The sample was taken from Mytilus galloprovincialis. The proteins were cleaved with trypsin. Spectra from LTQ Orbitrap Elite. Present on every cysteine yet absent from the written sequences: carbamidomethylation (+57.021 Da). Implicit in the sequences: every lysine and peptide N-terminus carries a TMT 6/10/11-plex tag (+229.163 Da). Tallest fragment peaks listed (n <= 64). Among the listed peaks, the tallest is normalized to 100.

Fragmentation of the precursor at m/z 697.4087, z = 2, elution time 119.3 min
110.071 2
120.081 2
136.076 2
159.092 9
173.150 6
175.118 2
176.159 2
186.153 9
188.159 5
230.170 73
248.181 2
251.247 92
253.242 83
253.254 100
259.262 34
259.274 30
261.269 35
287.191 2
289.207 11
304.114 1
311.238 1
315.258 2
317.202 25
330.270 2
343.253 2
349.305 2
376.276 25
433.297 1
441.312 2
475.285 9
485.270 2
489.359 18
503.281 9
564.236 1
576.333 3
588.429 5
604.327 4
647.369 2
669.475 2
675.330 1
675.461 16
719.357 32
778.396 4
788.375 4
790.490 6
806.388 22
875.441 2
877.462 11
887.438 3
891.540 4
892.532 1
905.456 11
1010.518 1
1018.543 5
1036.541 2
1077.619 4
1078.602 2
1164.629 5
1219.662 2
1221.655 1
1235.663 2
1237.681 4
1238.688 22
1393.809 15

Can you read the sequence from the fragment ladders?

The neutral mass of the precursor (m/z 697.4087, 2+) is 1392.803 Da.

y ladder from the C-terminus, baseline water + proton = 19.018:
y1 376.276: +357.258 = K(+229.16)
y2 489.359: +113.083 = L/I
y3 588.429: +99.070 = V
y4 675.461: +87.032 = S
y5 790.490: +115.029 = D
y6 891.540: +101.050 = T
y7 1077.619: +186.079 = W
From the final y ion to the whole peptide (MH+): 316.19 = S with the terminal +229.16

b series | from N-terminus | start H+ (1.007):
b1 317.202: +316.195 = S with the terminal +229.16
b2 503.281: +186.079 = W
b3 604.327: +101.046 = T
b4 719.357: +115.030 = D
b5 806.388: +87.031 = S
b6 905.456: +99.068 = V
b7 1018.543: +113.087 = L/I
Difference between MH+ less water and the last b ion: 357.26 = K(+229.16)

Match = SWTDSVLK, mass (calc.) = 1392.802 Da. Telling L from I takes more than these masses.

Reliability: 99%
Matched peaks: 376.276 is y(1), 489.359 is y(2), 588.429 is y(3), 675.461 is y(4), 790.490 is y(5), 891.540 is y(6), 1077.619 is y(7), 317.202 is b(1), 503.281 is b(2), 604.327 is b(3), 719.357 is b(4), 806.388 is b(5), 905.456 is b(6), 1018.543 is b(7), 485.270 is b(2)-H2O, 788.375 is b(5)-H2O, 887.438 is b(6)-H2O, 289.207 is a(1), 475.285 is a(2), 576.333 is a(3), 778.396 is a(5), 877.462 is a(6), 1393.809 is p, 304.114 is int. TDS, 159.092 is immonium W, 230.170 is cleaved tag